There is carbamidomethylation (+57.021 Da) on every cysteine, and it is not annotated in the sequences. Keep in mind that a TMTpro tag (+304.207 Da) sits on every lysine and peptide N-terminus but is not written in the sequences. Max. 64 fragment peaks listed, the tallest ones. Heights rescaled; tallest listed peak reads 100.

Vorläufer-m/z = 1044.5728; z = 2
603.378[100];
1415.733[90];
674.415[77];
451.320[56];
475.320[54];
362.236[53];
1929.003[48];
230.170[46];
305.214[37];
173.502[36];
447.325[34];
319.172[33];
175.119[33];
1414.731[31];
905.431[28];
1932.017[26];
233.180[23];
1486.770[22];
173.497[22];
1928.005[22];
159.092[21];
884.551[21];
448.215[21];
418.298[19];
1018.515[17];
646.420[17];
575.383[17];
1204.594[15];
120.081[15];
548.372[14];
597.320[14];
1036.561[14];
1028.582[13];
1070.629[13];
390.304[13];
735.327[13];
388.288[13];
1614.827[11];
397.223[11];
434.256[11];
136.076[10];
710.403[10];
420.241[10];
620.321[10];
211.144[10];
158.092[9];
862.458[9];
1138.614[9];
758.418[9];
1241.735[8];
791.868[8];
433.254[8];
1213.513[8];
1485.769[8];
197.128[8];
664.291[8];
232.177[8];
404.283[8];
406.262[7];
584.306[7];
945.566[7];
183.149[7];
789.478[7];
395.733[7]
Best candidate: GLQAPLWIGLASEEGSR - 0.99
Mods: only the fixed ones; Molecular formula: C87[13C]7H151N23[15N]2O28; Calculated mass: 2087.1336 Da; Precursor error: -1.2 ppm; Share of listed intensity explained: 50%; Backbone bonds with an ion: 12 of 16; Neutral mass: 2087.131 Da; Order taken from the database: P5-L6, G9-L10, S12-E13, G15-S16
Peaks accounted for:
603.378[100] = b(3)+;
1415.733[90] = n/a;
674.415[77] = b(4)+;
451.320[56] = n/a;
475.320[54] = b(2)+;
362.236[53] = b(1)+;
1929.003[48] = n/a;
230.170[46] = n/a;
305.214[37] = cleaved tag;
173.502[36] = n/a;
447.325[34] = a(2)+;
319.172[33] = y(3)+;
175.119[33] = y(1)+;
1414.731[31] = y(13)+;
905.431[28] = y(9)+;
1932.017[26] = n/a;
233.180[23] = n/a;
1486.770[22] = n/a;
173.497[22] = n/a;
1928.005[22] = n/a;
159.092[21] = immonium W;
884.551[21] = b(6)+;
448.215[21] = y(4)+;
418.298[19] = n/a;
1018.515[17] = y(10)+;
646.420[17] = a(4)+;
575.383[17] = a(3)+;
1204.594[15] = y(11)+;
120.081[15] = n/a;
548.372[14] = n/a;
597.320[14] = n/a;
1036.561[14] = n/a;
1028.582[13] = n/a;
1070.629[13] = b(7)+;
390.304[13] = n/a;
735.327[13] = y(7)+;
388.288[13] = n/a;
1614.827[11] = n/a;
397.223[11] = PLW internal;
434.256[11] = n/a;
136.076[10] = n/a;
710.403[10] = n/a;
420.241[10] = n/a;
620.321[10] = n/a;
211.144[10] = PL internal;
158.092[9] = y(1)-NH3+;
862.458[9] = n/a;
1138.614[9] = n/a;
758.418[9] = n/a;
1241.735[8] = n/a;
791.868[8] = n/a;
433.254[8] = n/a;
1213.513[8] = n/a;
1485.769[8] = y(14)+;
197.128[8] = n/a;
664.291[8] = y(6)+;
232.177[8] = n/a;
404.283[8] = n/a;
406.262[7] = n/a;
584.306[7] = n/a;
945.566[7] = n/a;
183.149[7] = PL-CO internal;
789.478[7] = n/a;
395.733[7] = n/a

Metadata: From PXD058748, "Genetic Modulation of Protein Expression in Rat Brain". Taxon: Rattus norvegicus. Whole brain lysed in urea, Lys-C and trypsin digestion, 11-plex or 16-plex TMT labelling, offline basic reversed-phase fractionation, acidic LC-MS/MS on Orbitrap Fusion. The sample: material: whole brain. Proteolytic enzyme: trypsin. Spectra were acquired by HCD fragmentation; the instrument was Orbitrap Fusion.